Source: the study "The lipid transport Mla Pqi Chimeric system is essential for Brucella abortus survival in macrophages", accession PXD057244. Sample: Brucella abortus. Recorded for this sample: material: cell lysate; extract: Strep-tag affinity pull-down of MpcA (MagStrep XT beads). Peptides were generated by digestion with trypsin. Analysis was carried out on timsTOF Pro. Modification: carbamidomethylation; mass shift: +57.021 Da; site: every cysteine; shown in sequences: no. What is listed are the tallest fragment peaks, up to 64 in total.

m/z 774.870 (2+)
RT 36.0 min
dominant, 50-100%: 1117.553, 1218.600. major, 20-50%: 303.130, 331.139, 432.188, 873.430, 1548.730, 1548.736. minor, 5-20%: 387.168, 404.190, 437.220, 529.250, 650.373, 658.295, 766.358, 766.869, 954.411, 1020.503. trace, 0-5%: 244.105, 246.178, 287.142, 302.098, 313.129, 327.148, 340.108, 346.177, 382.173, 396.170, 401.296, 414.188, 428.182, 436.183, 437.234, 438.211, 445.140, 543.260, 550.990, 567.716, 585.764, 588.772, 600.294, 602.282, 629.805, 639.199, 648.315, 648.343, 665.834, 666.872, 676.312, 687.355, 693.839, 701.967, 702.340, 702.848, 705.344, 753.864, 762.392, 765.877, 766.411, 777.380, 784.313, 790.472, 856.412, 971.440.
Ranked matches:
1. SGWTPFPNSEEAVK: 0.90
Theoretical neutral mass: 1547.7256 Da
Backbone bonds with an ion: 6 of 13
From protein: AMP nucleosidase (BruAb2_0967, Q576T6)
Protein positions: 4-17
Protein's organism: Brucella abortus
Measured neutral mass: 1547.725 Da
Assigned peaks: y2 246.18; b3-H2O 313.13; b3 331.14; int. TPF 346.18; b4 432.19; y8^2+ 437.22; b5 529.25; int. PFPNS 543.26; a6 648.32; b6-H2O 658.30; b6 676.31; y12-H2O^2+ 693.84; y12^2+ 702.85; parent-H2O^2+ 765.88; parent-NH3^2+ 766.36; y8-NH3 856.41; y8 873.43; y9 1020.50; y10 1117.55; y11 1218.60; parent 1548.74